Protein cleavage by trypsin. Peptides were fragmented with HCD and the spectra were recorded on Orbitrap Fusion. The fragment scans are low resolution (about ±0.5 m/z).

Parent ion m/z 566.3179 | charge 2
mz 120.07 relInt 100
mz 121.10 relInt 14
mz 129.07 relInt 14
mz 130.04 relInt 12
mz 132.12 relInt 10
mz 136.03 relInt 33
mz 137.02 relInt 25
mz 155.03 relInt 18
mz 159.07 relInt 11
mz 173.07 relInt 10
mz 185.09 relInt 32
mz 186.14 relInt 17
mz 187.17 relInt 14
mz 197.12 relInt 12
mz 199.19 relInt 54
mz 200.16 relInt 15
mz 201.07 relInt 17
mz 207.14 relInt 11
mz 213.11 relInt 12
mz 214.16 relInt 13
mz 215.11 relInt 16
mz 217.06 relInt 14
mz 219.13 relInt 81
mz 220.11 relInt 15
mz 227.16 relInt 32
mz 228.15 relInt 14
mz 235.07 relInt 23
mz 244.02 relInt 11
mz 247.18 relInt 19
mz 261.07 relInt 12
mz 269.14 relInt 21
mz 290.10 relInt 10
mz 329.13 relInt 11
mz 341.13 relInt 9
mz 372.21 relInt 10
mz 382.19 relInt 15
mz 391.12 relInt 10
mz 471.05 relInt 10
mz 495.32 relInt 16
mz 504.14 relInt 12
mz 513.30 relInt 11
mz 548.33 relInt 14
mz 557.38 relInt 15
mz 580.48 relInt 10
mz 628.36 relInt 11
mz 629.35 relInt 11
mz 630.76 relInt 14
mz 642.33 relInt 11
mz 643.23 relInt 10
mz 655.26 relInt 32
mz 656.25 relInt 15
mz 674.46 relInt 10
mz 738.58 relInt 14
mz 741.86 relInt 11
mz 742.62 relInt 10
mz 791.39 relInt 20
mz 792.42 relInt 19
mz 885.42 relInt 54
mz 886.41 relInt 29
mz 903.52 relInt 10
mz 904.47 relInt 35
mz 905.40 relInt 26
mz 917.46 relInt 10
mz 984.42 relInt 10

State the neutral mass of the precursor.
A neutral mass of 1130.621 Da follows from (m/z − 1.00728) × 2.

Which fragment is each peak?
155.03 (y_1); 269.14 (y_2); 382.19 (y_3); 495.32 (y_4); 642.33 (y_5); 885.42 (y_7); 984.42 (y_8); 247.18 (b_2); 219.13 (a_2); 557.38 (prec-H2O^2+); 886.41 (y_7 isotope)

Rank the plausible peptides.
FVDQFLINK(+8) (confidence 99%)

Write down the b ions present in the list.
b2.